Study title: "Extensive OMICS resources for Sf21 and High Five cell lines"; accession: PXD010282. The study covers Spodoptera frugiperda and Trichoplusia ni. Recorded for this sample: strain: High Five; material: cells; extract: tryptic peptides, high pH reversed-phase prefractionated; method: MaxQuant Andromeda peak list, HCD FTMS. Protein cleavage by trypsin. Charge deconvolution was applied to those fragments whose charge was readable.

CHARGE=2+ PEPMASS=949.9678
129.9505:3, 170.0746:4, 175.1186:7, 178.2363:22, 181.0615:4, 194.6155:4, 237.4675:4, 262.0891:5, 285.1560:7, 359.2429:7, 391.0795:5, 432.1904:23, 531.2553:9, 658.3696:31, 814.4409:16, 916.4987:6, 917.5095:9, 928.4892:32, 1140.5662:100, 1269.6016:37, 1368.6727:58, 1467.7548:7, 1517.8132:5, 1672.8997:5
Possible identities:
1. VANM(ox)VVEPDNPTAADIAR	confident, 99%
Modifications: oxidation on M4
Calculated monoisotopic mass: 1897.9204 Da
Precursor mass error: +0.4 ppm
Bond coverage: 9 of 17
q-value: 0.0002
Protein's organism: Trichoplusia ni
Matched peaks:
y1: 175.1186
b3: 285.1560
y3: 359.2429
b4: 432.1904
b5: 531.2553
y8: 814.4409
y9: 928.4892
y11: 1140.5662
y12: 1269.6016
y13: 1368.6727
y14: 1467.7548